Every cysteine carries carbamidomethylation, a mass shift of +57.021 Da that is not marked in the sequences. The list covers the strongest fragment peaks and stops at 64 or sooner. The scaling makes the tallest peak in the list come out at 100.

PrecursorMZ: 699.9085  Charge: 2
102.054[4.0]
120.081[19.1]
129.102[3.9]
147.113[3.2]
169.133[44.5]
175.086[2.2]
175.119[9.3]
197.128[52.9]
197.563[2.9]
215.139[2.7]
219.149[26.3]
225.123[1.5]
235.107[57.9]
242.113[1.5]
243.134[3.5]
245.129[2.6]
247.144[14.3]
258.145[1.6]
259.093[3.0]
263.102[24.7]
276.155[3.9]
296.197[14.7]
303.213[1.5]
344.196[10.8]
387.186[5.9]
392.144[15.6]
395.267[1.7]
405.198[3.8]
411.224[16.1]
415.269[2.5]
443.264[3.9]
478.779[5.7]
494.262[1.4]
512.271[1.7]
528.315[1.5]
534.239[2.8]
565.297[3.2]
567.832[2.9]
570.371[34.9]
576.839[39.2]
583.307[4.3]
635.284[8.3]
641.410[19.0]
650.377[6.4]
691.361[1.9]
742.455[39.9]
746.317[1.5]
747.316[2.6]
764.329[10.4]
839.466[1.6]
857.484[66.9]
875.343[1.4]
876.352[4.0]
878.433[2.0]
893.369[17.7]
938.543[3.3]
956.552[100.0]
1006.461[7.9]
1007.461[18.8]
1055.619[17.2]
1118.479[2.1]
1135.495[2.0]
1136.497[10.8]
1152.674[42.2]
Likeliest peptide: VFPVVDTAPAVKR
Estimated confidence: 0.99
Modifications: none | Matched intensity: 72% | Source protein: Uncharacterized protein (SMACR_07125, A0A8S8ZVD2) | Location: 17-29 | Organism: Sordaria macrospora | Residues the ladder does not order: P9-V11
Explained peaks:
m/z 120.081: imm(F)
m/z 169.133: internal-PV-CO
m/z 175.119: y1
m/z 197.128: internal-PV
m/z 219.149: a2
m/z 245.129: internal-FP
m/z 247.144: b2
m/z 296.197: internal-PVV
m/z 303.213: y2
m/z 344.196: b3
m/z 387.186: internal-VDTA
m/z 411.224: internal-PVVD
m/z 415.269: a4
m/z 443.264: b4
m/z 478.779: y9++
m/z 512.271: internal-PVVDT
m/z 528.315: y10++
m/z 567.832: y11-H2O++
m/z 570.371: y5
m/z 576.839: y11++
m/z 583.307: internal-PVVDTA
m/z 641.410: y6
m/z 650.377: y12++
m/z 742.455: y7
m/z 839.466: y8-H2O
m/z 857.484: y8
m/z 938.543: y9-H2O
m/z 956.552: y9
m/z 1055.619: y10
m/z 1152.674: y11
Probable second peptide in the scan: DFELEETEEEK (2+), giving y1 147.113, b2 263.102, y2 276.155, b3 392.144, y3 405.198, y4 534.239, y5 635.284, y6 764.329, y7 893.369, y8 1006.461, y9 1135.495

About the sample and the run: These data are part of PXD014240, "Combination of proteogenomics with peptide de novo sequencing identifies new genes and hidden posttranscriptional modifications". The sample was obtained from Sordaria macrospora. Recorded for this sample: strain: R19027 (wild type); genotype: wild type; genome: PRJNA391581; material: mycelium; time: 7 days; medium: BMM liquid medium; method: trypsin digestion, pH 8. Digestion was done with trypsin.